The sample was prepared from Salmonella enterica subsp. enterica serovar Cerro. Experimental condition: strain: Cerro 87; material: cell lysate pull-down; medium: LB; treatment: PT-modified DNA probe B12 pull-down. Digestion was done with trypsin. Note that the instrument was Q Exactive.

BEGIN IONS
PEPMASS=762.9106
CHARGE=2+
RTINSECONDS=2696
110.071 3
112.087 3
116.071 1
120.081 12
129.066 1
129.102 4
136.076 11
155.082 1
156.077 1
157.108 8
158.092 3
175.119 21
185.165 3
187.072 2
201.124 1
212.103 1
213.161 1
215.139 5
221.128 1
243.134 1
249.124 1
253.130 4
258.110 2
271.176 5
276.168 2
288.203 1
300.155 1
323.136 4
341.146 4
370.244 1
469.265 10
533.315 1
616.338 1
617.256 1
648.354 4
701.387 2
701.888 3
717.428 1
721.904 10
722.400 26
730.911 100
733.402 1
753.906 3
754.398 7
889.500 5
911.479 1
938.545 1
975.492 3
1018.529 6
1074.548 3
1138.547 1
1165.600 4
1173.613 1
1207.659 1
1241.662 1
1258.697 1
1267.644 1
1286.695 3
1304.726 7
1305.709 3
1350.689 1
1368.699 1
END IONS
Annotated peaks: y1+ +R at 175.119, y2+ +L at 288.203, y7+ at 938.545, y10+ +PM(ox)W at 1368.699, b7+ at 975.492, b8+ +Y at 1138.547, b10+ +VL at 1350.689, y1-H2O+ at 157.108, y1-NH3+ at 158.092, y2-NH3+ at 271.176, y3-NH3+ at 370.244, y4-NH3+ at 533.315, y9-CH4SO+ at 1207.659, b8-CH4SO+ at 1074.548, b9-CH4SO+ at 1173.613, b10-CH4SO+ at 1286.695, prec-CH4SO++ at 730.911, prec-H2O++ at 753.906, prec-NH3++ at 754.398, imm R-NH3 at 112.087, imm F at 120.081, imm Y at 136.076
Top candidate: RPM(ox)WFQLYVLR [99%]
Chemical formula: C73H109N19O15S
Monoisotopic mass: 1523.8071 Da
Error: -0.3 ppm
Intensity explained: 59%
Cleavages seen: 6 of 10
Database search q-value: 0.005
Neutral mass: 1523.807 Da
Order not fixed by the main ion series: P2-W4, F5-L7